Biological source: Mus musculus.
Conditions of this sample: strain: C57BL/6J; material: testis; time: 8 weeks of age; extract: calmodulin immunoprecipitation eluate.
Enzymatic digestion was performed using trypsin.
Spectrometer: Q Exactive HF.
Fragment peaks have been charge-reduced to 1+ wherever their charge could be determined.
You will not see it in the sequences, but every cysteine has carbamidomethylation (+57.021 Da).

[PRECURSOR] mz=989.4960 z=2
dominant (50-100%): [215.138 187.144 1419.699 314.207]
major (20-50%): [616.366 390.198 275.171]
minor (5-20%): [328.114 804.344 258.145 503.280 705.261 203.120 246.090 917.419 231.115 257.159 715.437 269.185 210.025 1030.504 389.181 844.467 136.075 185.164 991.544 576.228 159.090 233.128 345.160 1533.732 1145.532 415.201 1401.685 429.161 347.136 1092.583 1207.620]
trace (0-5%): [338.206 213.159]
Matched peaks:
m/z 215.14: b2
m/z 187.14: a2
m/z 1419.70: y12
m/z 314.21: b3
m/z 616.37: y5
m/z 390.20: y3
m/z 275.17: y2
m/z 328.11: internal PDD
m/z 258.15: y2-NH3
m/z 503.28: y4
m/z 203.12: internal VM-CO
m/z 246.09: internal MN
m/z 231.12: internal VM
m/z 257.16: y2-H2O
m/z 715.44: y6
m/z 185.16: internal LV-CO
m/z 991.54: y8
m/z 576.23: internal PDDTF
m/z 345.16: internal VMN
m/z 1533.73: y13
m/z 1401.69: y12-H2O
m/z 429.16: internal PDDT
m/z 1092.58: y9
m/z 1207.62: y10
m/z 213.16: internal LV
Proposed peptide: TLVMNPDDTFEVLIDQK
Conf.: 0.99
PTMs: none | Chemical formula: C87H140N20O30S | Precursor mass error: +0.5 ppm | Backbone bonds with an ion: 12 of 16 | Source protein: Calmegin (Clgn, P52194) | Residues: 230-246 | Organism: Mus musculus | Measured neutral mass: 1976.977 Da | Stretches of unproven order: T1-L2, P6-D7, F10-E11, Q16-K17